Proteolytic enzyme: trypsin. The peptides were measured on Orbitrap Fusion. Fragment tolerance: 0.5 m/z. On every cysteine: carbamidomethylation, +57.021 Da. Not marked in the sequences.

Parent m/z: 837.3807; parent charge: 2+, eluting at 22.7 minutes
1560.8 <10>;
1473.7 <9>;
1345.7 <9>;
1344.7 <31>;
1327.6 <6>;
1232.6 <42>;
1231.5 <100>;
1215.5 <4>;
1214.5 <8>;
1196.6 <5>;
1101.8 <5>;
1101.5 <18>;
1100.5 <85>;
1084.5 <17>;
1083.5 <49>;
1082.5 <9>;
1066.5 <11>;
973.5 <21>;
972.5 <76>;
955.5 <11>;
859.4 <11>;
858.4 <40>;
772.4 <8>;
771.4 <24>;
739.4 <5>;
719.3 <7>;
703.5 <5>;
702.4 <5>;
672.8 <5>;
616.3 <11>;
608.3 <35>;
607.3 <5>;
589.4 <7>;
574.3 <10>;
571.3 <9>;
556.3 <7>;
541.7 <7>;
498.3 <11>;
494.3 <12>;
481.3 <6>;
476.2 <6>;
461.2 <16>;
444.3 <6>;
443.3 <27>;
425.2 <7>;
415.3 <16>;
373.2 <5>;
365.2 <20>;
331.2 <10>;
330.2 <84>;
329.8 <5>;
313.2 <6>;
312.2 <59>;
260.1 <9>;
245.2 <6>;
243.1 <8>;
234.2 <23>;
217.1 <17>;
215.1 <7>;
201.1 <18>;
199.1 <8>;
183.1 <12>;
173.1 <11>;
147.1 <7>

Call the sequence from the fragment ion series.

For precursor m/z 837.3807 and charge 2+: neutral mass 1672.747 Da.

y series, C-terminal end first, starting from the mass of water plus a proton (19.018):
y1 147.1: +128.1 = K/Q
y2 234.2: +87.1 = S
y3 365.2: +131.0 = M
y4 494.3: +129.1 = E
y5 608.3: +114.0 = N
y6 771.4: +163.1 = Y
y7 858.4: +87.0 = S
y8 972.5: +114.1 = N
y9 1100.5: +128.0 = K/Q
y10 1231.5: +131.0 = M
y11 1344.7: +113.2 = L/I
y12 1473.7: +129.0 = E
y13 1560.8: +87.1 = S
MH+ - last y ion: 113.0 = L/I

b series | from N-terminus | start H+ (1.007):
b2 201.1: +200.1 = maybe A + E, or L/I + S, or T + V; order not shown
b3 330.2: +129.1 = E
b4 443.3: +113.1 = L/I
b5 574.3: +131.0 = M
b6 702.4: +128.1 = K/Q
b? 1066.5: +364.1 = an unassigned stretch

The peptide that matches is ISELMQNSYNEMSK, with a calculated mass of 1672.744 Da. Caveat: nothing in these steps tells L from I or K from Q.

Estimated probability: 0.99
Fragment ions: 147.1 [y1], 173.1 [a2], 183.1 [b2-H2O], 201.1 [b2], 217.1 [y2-NH3], 234.2 [y2], 312.2 [b3-H2O], 330.2 [b3], 365.2 [y3], 415.3 [a4], 425.2 [b4-H2O], 443.3 [b4], 444.3 [b4 isotope], 476.2 [y4-H2O], 494.3 [y4], 541.7 [y9-H2O^2], 556.3 [b5-H2O], 574.3 [b5], 607.3 [y10-H2O^2], 608.3 [y5], 616.3 [y10^2], 672.8 [y11^2], 702.4 [b6], 771.4 [y6], 772.4 [y6 isotope], 858.4 [y7], 859.4 [y7 isotope], 955.5 [y8-NH3], 972.5 [y8], 973.5 [y8 isotope], 1066.5 [b9], 1082.5 [y9-H2O], 1100.5 [y9], 1101.5 [y9 isotope], 1214.5 [y10-NH3], 1215.5 [y10-NH3 isotope], 1231.5 [y10], 1232.6 [y10 isotope], 1327.6 [y11-NH3], 1344.7 [y11], 1345.7 [y11 isotope], 1473.7 [y12], 1560.8 [y13]